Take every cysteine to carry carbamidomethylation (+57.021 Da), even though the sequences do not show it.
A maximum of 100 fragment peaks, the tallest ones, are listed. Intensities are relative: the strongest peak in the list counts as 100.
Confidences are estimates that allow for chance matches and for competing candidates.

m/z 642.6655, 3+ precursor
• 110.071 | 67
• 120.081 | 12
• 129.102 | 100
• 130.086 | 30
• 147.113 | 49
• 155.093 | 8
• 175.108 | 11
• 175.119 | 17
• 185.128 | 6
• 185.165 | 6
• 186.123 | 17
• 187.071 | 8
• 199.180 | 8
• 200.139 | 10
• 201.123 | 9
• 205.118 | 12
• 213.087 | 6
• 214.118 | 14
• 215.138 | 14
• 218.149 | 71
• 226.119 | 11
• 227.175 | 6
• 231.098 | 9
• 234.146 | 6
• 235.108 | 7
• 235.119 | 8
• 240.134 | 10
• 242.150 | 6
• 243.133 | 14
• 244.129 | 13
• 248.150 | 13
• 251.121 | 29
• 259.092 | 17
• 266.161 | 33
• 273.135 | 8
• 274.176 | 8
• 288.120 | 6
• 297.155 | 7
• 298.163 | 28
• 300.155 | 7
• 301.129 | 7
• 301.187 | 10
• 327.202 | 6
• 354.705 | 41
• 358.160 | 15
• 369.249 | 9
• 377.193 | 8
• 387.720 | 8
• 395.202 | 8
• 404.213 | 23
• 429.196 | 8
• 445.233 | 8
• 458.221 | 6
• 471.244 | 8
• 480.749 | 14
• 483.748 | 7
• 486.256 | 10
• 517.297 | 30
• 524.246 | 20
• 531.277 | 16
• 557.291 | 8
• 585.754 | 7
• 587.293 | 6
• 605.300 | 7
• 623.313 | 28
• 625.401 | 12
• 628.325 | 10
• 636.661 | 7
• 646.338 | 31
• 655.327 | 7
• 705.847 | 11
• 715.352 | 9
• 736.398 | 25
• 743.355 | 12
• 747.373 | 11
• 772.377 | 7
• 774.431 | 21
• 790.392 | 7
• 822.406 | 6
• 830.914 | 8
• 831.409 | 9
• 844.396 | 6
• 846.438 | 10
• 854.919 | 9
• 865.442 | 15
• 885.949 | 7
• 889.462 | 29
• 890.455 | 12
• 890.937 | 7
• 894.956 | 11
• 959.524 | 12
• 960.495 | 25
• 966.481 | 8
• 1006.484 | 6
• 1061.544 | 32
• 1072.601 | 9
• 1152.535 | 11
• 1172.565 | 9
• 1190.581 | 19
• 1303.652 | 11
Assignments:
147.113 y1
218.149 y2
404.213 y4
517.297 y5
646.338 y6
774.431 y7
387.720 y7^2
889.462 y8
445.233 y8^2
960.495 y9
480.749 y9^2
1061.544 y10
531.277 y10^2
1190.581 y11
830.914 y15^2
894.956 y16^2
266.161 b2
395.202 b3
524.246 b4
623.313 b5
736.398 b6
865.442 b7
966.481 b8
483.748 b8^2
790.392 b14^2
854.919 b15^2
129.102 y1-18
130.086 y1-17
200.139 y2-18
201.123 y2-17
628.325 y6-18
1172.565 y11-18
822.406 y15-17^2
885.949 y16-18^2
248.150 b2-18
377.193 b3-18
605.300 b5-18
636.661 parent-18^3
187.071 internal AD
213.087 internal ET-18
215.138 internal LE-28
231.098 internal ET
243.133 internal LE
244.129 internal DK
259.092 internal EE
288.120 internal TAD
300.155 internal ELG
358.160 internal EEV
429.196 internal ELGE
471.244 internal EEVL
486.256 internal KEEV
110.071 immonium H
831.409 y15^2 isotope
Putative peptide: HKEEVLETADKELGEAK
Match probability: 99%
Precursor error: +0.3 ppm; Explained intensity: 66%; Protein's organism: Homo sapiens; Order not shown by the fragments: none

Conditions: The sample is from Homo sapiens. The sample: clinical group: histologically normal; time: adult; material: B cells; extract: basic reversed-phase peptide fractionation; method: basic reversed-phase fractionation, LTQ Orbitrap Elite; fraction: 14. Proteins were digested with trypsin. Ion dissociation was performed by HCD.